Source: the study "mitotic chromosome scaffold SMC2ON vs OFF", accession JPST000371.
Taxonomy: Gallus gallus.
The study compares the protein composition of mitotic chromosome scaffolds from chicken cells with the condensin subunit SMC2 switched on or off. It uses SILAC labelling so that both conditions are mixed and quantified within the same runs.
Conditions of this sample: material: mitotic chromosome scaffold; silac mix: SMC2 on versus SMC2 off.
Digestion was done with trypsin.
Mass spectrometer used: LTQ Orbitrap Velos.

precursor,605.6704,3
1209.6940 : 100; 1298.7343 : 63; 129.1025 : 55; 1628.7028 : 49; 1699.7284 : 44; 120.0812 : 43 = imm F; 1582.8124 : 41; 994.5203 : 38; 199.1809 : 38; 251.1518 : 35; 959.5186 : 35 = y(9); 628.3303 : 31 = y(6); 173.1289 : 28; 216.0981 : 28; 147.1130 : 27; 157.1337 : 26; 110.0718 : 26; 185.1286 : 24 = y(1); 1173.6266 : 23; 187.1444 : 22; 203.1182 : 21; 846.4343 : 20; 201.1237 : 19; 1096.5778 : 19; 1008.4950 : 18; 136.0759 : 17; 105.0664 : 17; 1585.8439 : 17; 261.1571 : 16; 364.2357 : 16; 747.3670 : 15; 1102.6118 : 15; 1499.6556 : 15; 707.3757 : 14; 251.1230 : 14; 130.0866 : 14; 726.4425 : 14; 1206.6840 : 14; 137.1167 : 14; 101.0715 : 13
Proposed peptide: DK[Label:13C(6)15N(2)]VNK[Label:13C(6)15N(2)]PTGFALGSIEGR[Label:13C(6)15N(4)], probability 35%
Precursor neutral mass: 1813.989 Da